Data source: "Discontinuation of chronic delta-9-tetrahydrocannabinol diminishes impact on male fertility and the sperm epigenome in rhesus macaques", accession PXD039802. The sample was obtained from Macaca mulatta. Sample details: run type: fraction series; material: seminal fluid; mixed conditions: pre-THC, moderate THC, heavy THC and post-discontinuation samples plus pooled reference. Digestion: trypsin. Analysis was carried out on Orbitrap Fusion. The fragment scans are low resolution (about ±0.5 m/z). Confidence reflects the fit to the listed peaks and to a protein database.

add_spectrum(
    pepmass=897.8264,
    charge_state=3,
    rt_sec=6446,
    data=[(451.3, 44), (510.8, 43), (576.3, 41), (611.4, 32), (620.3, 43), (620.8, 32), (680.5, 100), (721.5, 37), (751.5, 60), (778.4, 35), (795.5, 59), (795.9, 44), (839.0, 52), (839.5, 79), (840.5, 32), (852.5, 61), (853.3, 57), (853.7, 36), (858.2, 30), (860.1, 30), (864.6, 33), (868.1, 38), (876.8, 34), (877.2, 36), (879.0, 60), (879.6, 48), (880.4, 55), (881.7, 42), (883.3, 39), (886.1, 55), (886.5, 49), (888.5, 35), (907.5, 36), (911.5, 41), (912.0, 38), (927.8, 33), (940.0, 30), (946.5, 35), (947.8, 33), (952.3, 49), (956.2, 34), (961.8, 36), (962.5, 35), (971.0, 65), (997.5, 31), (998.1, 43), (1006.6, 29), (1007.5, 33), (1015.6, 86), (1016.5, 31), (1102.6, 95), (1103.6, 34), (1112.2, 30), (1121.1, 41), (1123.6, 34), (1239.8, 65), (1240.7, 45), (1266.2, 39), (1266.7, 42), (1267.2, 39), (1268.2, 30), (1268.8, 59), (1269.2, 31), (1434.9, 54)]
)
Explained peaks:
* 451.3 = y(1) +K[TMTpro]
* 680.5 = y(3) +TQ
* 751.5 = y(4) +A
* 852.5 = y(5) +T
* 1015.6 = y(6) +Y
* 1102.6 = y(7) +S
* 1239.8 = y(8) +H
* 721.5 = b(4)
* 907.5 = b(6) +EG
* 795.5 = b(12)^2
* 839.0 = b(13)^2 +S
* 971.0 = b(15)^2 +YT
* 1006.6 = b(16)^2 +A
* 1121.1 = b(18)^2 or y(18)^2
* 1016.5 = y(6) iso1
* 1103.6 = y(7) iso1
* 1240.7 = y(8) iso1
Suggested sequence: [TMTpro]-FGIVEGLMTTVHSYTATQK[TMTpro] (almost certain)
Modifications: a TMTpro tag on the N-terminus and a TMTpro tag on K19
Theoretical neutral mass: 2690.4599 Da
Intensity explained: 33%
Cleavages seen: 9 of 18
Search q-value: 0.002